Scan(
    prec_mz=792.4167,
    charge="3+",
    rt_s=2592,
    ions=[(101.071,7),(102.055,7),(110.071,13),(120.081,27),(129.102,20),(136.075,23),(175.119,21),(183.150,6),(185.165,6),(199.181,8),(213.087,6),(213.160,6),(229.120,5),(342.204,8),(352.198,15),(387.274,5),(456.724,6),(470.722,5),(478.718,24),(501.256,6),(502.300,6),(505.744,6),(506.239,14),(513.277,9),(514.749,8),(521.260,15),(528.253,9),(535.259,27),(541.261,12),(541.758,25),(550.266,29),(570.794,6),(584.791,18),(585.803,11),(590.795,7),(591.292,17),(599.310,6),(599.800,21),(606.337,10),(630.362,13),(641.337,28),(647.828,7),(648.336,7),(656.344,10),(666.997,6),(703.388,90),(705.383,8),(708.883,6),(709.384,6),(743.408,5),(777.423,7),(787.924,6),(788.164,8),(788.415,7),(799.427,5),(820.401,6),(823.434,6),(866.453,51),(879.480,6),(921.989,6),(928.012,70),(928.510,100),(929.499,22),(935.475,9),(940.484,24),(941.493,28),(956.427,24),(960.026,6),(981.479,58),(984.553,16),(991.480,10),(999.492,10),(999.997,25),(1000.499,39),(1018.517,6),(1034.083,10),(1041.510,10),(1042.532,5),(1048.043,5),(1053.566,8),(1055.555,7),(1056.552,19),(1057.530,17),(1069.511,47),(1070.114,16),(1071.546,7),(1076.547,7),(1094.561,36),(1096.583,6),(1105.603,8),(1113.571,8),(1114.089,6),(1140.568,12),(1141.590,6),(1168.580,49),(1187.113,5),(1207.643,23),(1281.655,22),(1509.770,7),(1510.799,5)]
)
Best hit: IRQDQPDCLVLIDYPGFNLR
How sure: 0.90
Competing matches: n/a
Modified residues: none
Formula: C106H167N29O31S
Monoisotopic mass: 2374.2104 Da
Mass error: +7.5 ppm
Matched intensity: 41%
Bonds covered: 11 of 19
Protein match: Lipid-A-disaccharide synthase (Amuc_2052, B2UP91)
Measured neutral mass: 2374.228 Da
Ion assignments: 703.388 -> y6; 981.479 -> y8; 866.453 -> y7; 1168.580 -> b10; 1069.511 -> b9; 1094.561 -> y9; 641.337 -> b5; 120.081 -> immonium F; 535.259 -> b9²⁺; 956.427 -> b8; 478.718 -> b8²⁺; 136.075 -> immonium Y; 1207.643 -> y10; 1281.655 -> b11; 175.119 -> y1; 584.791 -> b10²⁺; 352.198 -> y6²⁺; 606.337 -> y5; 1041.510 -> a9; 513.277 -> b4; 528.253 -> internal RQDQ; 342.204 -> internal LID; 1509.770 -> b13; 101.071 -> immonium Q; 1076.547 -> y9-H2O
Probable second peptide in the scan: ETTGTRSEELKHILSGEEIIFYQDLVR (4+, m/z 791.66): 387.274 -> y3; 502.300 -> y4; 630.362 -> y5; 940.484 -> y7; 1053.566 -> y8

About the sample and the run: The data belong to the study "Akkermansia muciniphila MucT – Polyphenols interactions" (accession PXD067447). The sample was prepared from Akkermansia muciniphila ATCC BAA-835. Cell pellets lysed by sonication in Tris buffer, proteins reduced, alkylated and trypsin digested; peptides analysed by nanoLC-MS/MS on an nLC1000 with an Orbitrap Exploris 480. The sample: strain: MucT (ATCC BAA-835); material: cells; medium: basal medium; treatment: vehicle control; time: 12 h. Digestion enzyme: trypsin. How were the spectra acquired? On Orbitrap Exploris 480, using HCD.